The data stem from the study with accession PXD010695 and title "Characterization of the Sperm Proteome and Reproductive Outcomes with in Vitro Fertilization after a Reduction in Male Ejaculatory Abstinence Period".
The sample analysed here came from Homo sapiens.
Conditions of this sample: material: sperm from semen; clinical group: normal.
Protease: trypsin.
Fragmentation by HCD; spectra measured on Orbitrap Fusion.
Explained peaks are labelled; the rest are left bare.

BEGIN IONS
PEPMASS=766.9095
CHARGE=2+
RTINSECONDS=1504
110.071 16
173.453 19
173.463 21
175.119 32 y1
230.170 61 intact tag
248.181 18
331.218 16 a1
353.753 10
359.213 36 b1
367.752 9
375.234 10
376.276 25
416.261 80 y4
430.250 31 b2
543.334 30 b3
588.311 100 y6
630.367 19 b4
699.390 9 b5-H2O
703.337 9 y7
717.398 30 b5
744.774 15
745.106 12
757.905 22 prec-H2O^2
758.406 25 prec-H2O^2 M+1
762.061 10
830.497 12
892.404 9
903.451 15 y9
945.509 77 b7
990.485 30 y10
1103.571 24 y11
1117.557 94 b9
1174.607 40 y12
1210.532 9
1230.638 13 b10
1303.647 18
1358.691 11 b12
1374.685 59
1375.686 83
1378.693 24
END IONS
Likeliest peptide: (tmt)-EALSSLDGDLAGR [99%]
Error: -0.0 ppm
Explained intensity: 68%
Bonds covered: 10 of 12
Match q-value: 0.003
Source protein: Creatine kinase B-type (CKB, P12277)
Location: 160-172
Organism: Homo sapiens
Observed mass: 1531.804 Da
Order not fixed by the main ion series: G8-D9, A11-G12